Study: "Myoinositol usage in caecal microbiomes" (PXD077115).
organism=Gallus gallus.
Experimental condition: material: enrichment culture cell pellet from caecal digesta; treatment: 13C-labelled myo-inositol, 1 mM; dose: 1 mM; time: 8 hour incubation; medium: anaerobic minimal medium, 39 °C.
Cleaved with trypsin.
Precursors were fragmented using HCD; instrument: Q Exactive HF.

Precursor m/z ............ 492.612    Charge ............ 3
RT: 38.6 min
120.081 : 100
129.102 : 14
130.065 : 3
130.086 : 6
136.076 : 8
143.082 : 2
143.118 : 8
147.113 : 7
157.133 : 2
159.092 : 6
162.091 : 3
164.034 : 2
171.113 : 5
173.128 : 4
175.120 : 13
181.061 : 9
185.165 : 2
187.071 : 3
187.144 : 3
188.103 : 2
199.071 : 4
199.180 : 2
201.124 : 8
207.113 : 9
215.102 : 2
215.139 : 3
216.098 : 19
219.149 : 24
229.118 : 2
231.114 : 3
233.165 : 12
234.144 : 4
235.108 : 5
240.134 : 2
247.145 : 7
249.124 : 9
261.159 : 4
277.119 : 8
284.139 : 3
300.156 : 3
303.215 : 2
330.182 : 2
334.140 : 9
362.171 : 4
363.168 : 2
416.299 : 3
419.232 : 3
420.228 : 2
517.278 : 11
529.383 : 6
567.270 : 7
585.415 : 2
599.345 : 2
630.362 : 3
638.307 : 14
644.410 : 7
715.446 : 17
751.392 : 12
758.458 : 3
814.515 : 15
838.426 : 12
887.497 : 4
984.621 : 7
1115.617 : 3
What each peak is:
120.081: immonium F
143.118: int. GI-CO
171.113: int. GI
175.120: y1
187.071: int. EG
188.103: a2
199.071: b2-NH3
201.124: int. DL-CO
216.098: b2
229.118: int. DL
249.124: int. FE-CO
277.119: int. FE
300.156: int. EGI
303.215: y2
334.140: int. FEG
363.168: b3
416.299: y3
529.383: y4
644.410: y5
715.446: y6
814.515: y7
984.621: y9
Rank 1: SQFEGIVADLIKR
Certainty: 99%
Theoretical neutral mass: 1474.8144 Da; Cleavages seen: 10 of 12; Species: Gallus gallus; Observed mass: 1474.814 Da
Further peaks fit a co-eluting peptide: IFVDIEKLPWSK, charge 3, m/z 492.28; its peaks: y1 147.113, y2 234.144, b2 261.159, y3 420.228, y4 517.278, y5 630.362, y6 758.458, y7 887.497, y9 1115.617